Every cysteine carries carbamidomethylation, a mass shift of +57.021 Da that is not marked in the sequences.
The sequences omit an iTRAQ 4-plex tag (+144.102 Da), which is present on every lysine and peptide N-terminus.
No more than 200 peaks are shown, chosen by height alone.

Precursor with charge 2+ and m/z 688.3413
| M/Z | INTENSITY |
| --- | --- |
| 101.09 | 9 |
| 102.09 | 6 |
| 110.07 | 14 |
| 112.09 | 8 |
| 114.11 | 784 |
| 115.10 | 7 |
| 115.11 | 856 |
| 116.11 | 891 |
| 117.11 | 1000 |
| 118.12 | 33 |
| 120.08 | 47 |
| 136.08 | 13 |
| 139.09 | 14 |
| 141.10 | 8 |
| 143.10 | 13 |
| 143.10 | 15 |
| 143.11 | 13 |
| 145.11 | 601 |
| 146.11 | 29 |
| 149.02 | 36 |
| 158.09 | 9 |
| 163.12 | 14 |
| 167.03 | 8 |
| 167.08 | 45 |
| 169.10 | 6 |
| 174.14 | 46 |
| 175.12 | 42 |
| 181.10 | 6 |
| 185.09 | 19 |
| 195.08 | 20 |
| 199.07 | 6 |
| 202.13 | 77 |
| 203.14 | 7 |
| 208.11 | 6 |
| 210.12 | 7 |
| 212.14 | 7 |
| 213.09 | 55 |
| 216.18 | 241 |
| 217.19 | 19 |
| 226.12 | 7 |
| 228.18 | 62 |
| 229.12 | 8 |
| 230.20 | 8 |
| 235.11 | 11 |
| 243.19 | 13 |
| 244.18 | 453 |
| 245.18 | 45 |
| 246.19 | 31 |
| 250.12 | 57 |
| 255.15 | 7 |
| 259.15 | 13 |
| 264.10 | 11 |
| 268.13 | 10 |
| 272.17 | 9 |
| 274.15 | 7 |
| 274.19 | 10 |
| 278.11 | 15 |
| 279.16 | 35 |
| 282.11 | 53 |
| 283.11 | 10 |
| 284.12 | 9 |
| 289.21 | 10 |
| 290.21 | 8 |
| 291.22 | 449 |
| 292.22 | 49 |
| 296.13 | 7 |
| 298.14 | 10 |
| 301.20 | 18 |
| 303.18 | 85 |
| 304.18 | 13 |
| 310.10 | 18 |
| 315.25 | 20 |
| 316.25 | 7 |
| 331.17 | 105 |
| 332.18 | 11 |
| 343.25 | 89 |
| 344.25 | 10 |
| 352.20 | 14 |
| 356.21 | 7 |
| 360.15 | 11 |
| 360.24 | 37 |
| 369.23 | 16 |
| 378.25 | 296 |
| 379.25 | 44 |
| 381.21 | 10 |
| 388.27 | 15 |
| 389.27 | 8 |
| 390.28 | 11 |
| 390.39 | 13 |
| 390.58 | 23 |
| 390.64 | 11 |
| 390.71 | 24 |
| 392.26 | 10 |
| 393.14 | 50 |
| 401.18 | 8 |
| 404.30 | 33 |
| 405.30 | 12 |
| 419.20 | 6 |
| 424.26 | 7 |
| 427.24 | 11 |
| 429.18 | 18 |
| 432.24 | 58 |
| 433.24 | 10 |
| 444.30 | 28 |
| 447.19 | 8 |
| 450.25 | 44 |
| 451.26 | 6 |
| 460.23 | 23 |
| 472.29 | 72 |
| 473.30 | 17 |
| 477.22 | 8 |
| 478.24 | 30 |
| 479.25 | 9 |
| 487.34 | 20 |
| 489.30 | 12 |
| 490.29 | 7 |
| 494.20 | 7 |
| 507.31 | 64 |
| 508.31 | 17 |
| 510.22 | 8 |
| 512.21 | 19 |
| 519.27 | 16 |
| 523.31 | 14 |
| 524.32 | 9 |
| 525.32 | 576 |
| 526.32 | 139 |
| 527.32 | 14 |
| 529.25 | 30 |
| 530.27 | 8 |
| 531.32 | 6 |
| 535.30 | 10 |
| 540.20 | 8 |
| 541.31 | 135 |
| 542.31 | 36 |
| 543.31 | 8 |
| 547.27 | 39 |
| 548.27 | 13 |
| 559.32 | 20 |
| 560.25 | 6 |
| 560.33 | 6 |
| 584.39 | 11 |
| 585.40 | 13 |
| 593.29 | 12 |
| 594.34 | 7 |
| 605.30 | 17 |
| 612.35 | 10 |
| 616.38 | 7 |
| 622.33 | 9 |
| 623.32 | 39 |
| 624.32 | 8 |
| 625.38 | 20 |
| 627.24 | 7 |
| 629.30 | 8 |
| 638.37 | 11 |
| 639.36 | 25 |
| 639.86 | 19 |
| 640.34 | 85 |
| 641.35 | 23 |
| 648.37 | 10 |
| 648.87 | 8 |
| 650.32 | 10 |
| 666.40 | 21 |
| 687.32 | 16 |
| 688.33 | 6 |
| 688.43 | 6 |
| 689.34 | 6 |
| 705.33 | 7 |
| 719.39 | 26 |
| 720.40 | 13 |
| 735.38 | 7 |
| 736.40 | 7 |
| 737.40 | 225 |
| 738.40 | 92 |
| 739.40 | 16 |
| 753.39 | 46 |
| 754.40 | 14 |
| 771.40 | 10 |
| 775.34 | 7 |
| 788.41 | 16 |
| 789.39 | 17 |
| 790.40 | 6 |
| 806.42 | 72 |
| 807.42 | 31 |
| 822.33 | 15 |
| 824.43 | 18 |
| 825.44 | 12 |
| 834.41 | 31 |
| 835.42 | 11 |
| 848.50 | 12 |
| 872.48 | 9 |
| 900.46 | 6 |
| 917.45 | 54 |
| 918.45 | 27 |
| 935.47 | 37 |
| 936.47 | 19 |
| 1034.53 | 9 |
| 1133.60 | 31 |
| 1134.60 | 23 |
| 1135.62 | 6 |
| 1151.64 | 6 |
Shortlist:
- VVES[Phospho]PDFSK, near certain, 99%
PTMs: phosphorylation on S4 | Error: +0.3 ppm | Bonds covered: 8 of 8 | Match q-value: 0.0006 | Source protein: SEC23-interacting protein (SEC23IP, Q9Y6Y8) | Organism: Homo sapiens | Observed mass: 1374.668 Da | Order not shown by the fragments: none
Peak annotations:
y1 291.22
y2 378.25
y3 525.32
y4 640.34
y5 737.40
b1 244.18
b2 343.25
b3 472.29
y1-17 274.19
y2-18 360.24
y3-18 507.31
y4-18 622.33
y4-17 623.32
y5-18 719.39
y6-98 806.42
y7-98 935.47
y8-98 1034.53
b4-98 541.31
b5-98 638.37
b6-98 753.39
b7-98 900.46
a1 216.18
a2 315.25
a3 444.30
precursor-98^2 639.36
int PD-28 185.09
int PD 213.09
int VE 229.12
int FS 235.11
int PDF 360.15
imm(F) 120.08
cleaved tag 145.11
reporter ion 114.11
reporter ion 115.11
reporter ion 116.11
reporter ion 117.11
reporter ion iso1 118.12
cleaved tag iso1 146.11
a1 iso1 217.19
b1 iso1 245.18
y1 iso1 292.22
b2 iso1 344.25
y2 iso1 379.25
b3 iso1 473.30
y3-18 iso1 508.31
y3 iso1 526.32
y3 iso2 527.32
b4-98 iso1 542.31
b4-98 iso2 543.31
y4-17 iso1 624.32
precursor-98^2 iso1 639.86
y4 iso1 641.35
y5 iso1 738.40
y5 iso2 739.40
b6-98 iso1 754.40
y6-98 iso1 807.42
y7-98 iso1 936.47

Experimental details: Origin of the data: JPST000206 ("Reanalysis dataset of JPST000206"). The analysed material came from Homo sapiens. The sample: strain: HCT116; material: cells; extract: IMAC phosphopeptide enrichment; itraq mix: metastatic clone (116, 117) and non-metastatic parent clone (114, 115). Peptides were produced with trypsin as the protease. Mass spectrometer used: LTQ Orbitrap Velos.